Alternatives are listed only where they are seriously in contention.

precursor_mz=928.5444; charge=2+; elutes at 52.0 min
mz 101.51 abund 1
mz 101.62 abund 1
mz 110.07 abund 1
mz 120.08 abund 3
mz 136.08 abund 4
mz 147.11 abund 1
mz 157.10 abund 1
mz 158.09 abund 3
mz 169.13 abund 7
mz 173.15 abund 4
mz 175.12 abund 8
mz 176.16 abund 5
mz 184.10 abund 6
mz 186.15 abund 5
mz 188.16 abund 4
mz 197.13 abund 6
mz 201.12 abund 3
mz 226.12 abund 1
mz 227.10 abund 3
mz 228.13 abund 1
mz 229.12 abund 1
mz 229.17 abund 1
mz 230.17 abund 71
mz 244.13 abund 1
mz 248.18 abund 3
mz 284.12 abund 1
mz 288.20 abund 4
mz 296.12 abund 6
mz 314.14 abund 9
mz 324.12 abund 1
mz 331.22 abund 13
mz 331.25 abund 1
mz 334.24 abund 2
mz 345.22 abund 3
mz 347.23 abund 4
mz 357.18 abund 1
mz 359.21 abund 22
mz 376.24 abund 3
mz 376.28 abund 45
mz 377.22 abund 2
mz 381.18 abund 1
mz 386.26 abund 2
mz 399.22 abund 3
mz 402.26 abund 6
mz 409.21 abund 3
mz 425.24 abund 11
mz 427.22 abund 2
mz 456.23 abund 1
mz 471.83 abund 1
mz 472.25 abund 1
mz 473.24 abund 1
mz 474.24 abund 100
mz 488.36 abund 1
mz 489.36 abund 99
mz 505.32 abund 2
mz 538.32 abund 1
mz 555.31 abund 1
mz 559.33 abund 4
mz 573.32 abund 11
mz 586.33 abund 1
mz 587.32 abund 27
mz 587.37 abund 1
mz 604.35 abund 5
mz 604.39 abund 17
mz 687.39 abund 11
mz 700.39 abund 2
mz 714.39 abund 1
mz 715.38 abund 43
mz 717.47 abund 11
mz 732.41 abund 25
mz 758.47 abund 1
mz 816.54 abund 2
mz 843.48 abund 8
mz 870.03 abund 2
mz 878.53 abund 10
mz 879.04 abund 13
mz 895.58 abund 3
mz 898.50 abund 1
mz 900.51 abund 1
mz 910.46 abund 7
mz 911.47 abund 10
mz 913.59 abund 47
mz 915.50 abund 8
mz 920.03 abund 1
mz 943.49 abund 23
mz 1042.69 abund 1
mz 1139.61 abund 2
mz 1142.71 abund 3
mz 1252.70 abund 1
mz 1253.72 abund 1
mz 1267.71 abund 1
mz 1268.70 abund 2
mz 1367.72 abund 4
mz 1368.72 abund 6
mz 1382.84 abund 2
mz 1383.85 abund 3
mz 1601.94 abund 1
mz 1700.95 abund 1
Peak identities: y1 = 376.28, y2 = 489.36, y3 = 604.39, y4 = 717.47, y5 = 816.54, y6 = 913.59, y9 = 1382.84, b1 = 359.21, b2 = 474.24, b3 = 587.32, b4 = 715.38, b5 = 943.49, b5++ = 472.25, b7 = 1139.61, b8 = 1252.70, b9 = 1367.72, y3-NH3 = 587.37, y6-H2O = 895.58, b2-H2O = 456.23, a1 = 331.22, a3 = 559.33, a4 = 687.39, a5 = 915.50, precursor-NH3++ = 920.03, int(PV-CO) = 169.13, int(PV) = 197.13, int(DL-CO) = 201.12, int(DL) = 229.12, int(QK(succ)) = 357.18, int(K(succ)PV) = 425.24, int(K(succ)PVL) = 538.32, tag ion = 230.17, b9 M+1 = 1368.72
Assignment: (tmt)-EDLQK(succ)PVLDLK(tmt)
Estimated confidence: probable
Molecular formula: C78[13C]8H144N16[15N]2O26; Calculated monoisotopic mass: 1855.0708 Da; Precursor error: +1.8 ppm; Bonds covered: 10 of 10; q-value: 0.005; Taxon: Mus musculus

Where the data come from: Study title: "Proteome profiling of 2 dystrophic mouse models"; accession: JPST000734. Sample species: Mus musculus. Sample conditions: strain: C57BL/6 background; material: tibialis anterior muscle; health: mixed: healthy and Duchenne muscular dystrophy models; time: 80 weeks of age; multiplexed genotypes: wild type, mdx, mdx52 (3 mice each); fraction: IEF fraction 12. The proteins had been digested by trypsin. Setup: Q Exactive, HCD.